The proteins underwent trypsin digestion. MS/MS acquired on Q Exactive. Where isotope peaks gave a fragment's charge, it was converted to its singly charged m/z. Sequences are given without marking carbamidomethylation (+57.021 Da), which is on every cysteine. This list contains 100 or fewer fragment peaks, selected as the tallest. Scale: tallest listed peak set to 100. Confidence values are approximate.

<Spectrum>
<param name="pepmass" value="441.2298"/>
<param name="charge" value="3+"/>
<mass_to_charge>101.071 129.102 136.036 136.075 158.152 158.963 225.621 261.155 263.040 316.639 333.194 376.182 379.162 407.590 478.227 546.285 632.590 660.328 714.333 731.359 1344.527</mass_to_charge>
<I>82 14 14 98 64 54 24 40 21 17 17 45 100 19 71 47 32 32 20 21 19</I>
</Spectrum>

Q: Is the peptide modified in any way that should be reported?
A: None to report.

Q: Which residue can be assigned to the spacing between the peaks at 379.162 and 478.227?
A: The peaks are 99.065 apart, matching valine (V) with residue mass 99.068.

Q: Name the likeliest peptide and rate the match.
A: YSQVLANGLDNK - 99%

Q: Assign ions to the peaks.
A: {"imm. Q": 101.071, "y1-H2O": 129.102, "imm. Y": 136.075, "y2": 261.155, "y3": 376.182, "b3": 379.162, "b4": 478.227, "y5": 546.285, "y6": 660.328, "y7-NH3": 714.333, "y7": 731.359}

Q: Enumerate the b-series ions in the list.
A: b3 and b4.

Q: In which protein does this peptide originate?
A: Small ribosomal subunit protein uS13 (RPS18, P62269), residues 95 to 106.

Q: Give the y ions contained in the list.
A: y2, y3, y5, y6 and y7.